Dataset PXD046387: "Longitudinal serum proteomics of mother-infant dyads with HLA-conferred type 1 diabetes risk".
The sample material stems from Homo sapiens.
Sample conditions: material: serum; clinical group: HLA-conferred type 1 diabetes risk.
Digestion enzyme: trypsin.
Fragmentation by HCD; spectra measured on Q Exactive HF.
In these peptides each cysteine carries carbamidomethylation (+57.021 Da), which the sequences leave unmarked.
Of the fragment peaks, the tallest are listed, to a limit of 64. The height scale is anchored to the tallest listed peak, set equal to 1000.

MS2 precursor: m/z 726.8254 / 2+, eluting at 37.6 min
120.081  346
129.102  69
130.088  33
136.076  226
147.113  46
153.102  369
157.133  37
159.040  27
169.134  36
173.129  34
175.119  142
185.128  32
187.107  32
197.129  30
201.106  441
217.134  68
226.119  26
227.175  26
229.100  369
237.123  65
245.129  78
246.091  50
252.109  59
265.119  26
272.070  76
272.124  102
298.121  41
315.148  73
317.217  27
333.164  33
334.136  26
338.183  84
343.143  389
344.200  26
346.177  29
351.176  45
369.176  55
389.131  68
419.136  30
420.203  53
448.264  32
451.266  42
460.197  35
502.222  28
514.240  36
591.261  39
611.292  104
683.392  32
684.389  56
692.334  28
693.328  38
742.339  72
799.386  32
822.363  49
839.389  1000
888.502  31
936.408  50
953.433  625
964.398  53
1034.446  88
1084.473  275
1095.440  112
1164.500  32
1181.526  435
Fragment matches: 175.119: y1, 338.183: y2, 451.266: y3, 611.292: y4, 742.339: y5, 839.389: y6, 420.203: y6++, 953.433: y7, 1084.473: y8, 1181.526: y9, 591.261: y9++, 159.040: b1, 272.124: b2, 369.176: b3, 822.363: y6-NH3, 936.408: y7-NH3, 1164.500: y9-NH3, 201.106: int PM-CO, 229.100: int PM, 246.091: int MN, 343.143: int PMN, 389.131: int PMC, 136.076: imm Y
Putative IDs: {"(+43.01)-DIPMNPMCIYR": "probable"}
Chemical formula: C61H97N17O18S3
Intensity explained: 66%
Source protein: Antithrombin-III (SERPINC1, P01008)
Position in protein: 46-56
Protein's organism: Homo sapiens